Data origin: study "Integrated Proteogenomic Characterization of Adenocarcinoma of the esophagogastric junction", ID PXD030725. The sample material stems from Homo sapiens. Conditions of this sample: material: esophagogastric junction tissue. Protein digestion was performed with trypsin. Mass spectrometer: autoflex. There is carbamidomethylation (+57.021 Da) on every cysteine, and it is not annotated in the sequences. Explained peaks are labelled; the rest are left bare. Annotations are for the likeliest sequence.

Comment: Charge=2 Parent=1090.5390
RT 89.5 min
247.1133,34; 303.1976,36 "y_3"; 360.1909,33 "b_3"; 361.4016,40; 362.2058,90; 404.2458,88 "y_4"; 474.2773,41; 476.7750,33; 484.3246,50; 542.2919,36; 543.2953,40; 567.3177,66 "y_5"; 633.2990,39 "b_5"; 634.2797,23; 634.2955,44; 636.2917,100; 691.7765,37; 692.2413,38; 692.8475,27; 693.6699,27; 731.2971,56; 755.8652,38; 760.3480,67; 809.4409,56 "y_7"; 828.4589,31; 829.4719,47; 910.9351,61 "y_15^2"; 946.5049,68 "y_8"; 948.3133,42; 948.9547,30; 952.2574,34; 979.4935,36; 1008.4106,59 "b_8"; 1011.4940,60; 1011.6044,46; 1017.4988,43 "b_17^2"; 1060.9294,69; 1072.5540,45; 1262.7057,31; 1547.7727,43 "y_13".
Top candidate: [Delta:H(2)C(2)]-YGIICMEDLIHEIYTVGK
Chance of being right: 85%
Not ruled out: none
Modified residues: an acetaldehyde adduct on the N-terminus | Calculated mass: 2179.0693 Da | Intensity explained: 31% | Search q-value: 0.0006 | Neutral mass: 2179.063 Da | Order not shown by the fragments: Y1-I3, I4-C5, M6-D8, E12-I13, V16-G17